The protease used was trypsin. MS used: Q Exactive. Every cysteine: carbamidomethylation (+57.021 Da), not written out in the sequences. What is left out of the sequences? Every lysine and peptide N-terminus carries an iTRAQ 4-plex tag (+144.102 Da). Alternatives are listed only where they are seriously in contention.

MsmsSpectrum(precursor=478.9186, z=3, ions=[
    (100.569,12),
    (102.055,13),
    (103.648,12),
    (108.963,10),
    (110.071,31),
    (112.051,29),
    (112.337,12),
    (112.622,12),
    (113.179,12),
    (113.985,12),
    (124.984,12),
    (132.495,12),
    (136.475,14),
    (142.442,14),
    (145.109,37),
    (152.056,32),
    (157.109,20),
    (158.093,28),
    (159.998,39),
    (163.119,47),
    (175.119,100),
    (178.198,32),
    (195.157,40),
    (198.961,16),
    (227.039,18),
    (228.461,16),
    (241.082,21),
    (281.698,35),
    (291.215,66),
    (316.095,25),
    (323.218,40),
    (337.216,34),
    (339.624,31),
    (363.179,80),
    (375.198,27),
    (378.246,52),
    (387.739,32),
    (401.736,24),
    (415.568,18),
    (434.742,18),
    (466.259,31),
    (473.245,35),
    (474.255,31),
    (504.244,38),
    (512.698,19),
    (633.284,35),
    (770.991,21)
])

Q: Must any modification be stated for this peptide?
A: Modifications to report: none.

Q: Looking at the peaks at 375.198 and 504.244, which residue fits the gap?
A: With a residue mass of 129.043, glutamate (E) matches the gap of 129.046.

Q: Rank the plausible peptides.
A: KQQEEEAER
P(correct): 98%
Other contenders: n/a

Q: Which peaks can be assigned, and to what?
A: imm E at 102.055; whole tag at 145.109; y1-H2O at 157.109; y1-NH3 at 158.093; y1 at 175.119; b3++ at 337.216; y3 at 375.198; b4++ at 401.736; b5++ at 466.259; precursor-NH3+++ at 473.245; y4 at 504.244; y5 at 633.284

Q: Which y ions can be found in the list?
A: y1, y3, y4 and y5.